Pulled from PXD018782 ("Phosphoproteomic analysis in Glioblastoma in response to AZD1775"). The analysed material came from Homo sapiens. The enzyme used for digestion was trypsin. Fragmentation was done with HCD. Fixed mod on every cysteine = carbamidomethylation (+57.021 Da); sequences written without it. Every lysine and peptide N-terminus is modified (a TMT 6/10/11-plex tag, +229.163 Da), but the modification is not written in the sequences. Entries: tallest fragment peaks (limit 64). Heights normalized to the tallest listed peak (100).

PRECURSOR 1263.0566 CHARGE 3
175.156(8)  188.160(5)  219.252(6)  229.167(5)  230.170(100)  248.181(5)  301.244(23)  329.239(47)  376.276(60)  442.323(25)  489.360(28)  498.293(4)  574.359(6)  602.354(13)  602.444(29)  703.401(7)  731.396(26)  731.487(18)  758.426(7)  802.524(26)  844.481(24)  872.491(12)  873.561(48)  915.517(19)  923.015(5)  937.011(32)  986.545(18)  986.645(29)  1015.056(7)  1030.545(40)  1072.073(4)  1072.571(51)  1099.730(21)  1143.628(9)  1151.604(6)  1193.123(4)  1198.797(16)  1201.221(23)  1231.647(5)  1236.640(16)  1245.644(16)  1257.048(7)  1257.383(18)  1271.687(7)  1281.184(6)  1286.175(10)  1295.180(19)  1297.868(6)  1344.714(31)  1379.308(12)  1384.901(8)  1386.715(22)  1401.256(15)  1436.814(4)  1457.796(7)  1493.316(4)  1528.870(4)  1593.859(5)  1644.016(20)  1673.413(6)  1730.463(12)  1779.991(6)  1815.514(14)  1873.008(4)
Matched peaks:
* 376.276 = y1 +K
* 489.360 = y2 +L
* 602.444 = y3 +L
* 731.487 = y4 +E
* 802.524 = y5 +A
* 873.561 = y6 +A
* 986.645 = y7 +I
* 1099.730 = y8 +I
* 1198.797 = y9 +V
* 1297.868 = y10 +V
* 1384.901 = y11 +S
* 1644.016 = y14 +GTT
* 1201.221 = y19(2+)
* 1379.308 = y22(2+) +LQD
* 1436.814 = y23(2+) +D
* 1528.870 = y25(2+) +LA
* 1673.413 = y27(2+) +CE
* 329.239 = b1 +V
* 442.323 = b2 +L
* 602.354 = b3 +C
* 731.396 = b4 +E
* 844.481 = b5 +L
* 915.517 = b6 +A
* 1030.545 = b7 +D
* 1143.628 = b8 +L
* 1271.687 = b9 +Q
* 1386.715 = b10 +D
* 872.491 = b11(2+) +K
* 1873.008 = b12 +E
* 937.011 = b12(2+)
* 986.545 = b13(2+) +V
* 1015.056 = b14(2+) +G
* 1072.571 = b15(2+) +D
* 1151.604 = b17(2+) +GT
* 1245.644 = b19(2+) +TS
* 1295.180 = b20(2+) +V
* 1344.714 = b21(2+) +V
* 1401.256 = b22(2+) +I
* 1457.796 = b23(2+) +I
* 1493.316 = b24(2+) +A
* 1193.123 = b18-18(2+)
* 1236.640 = b19-18(2+)
* 1286.175 = b20-18(2+)
* 301.244 = a1
* 574.359 = a3
* 703.401 = a4
* 1257.048 = prec-18(3+)
* 1257.383 = prec-17(3+)
* 230.170 = cleaved tag
Peptide: VLCELADLQDKEVGDGTTSVVIIAAELLK
Match confidence: 99%
Modified residues: only the fixed ones; Molecular formula: C159[13C]12H291N36[15N]3O53S; Precursor error: +4.5 ppm; Explained intensity: 91%; Bond coverage: 27 of 28; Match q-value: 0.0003; Protein match: T-complex protein 1 subunit alpha (TCP1, P17987); Residues: 74-102; Protein's organism: Homo sapiens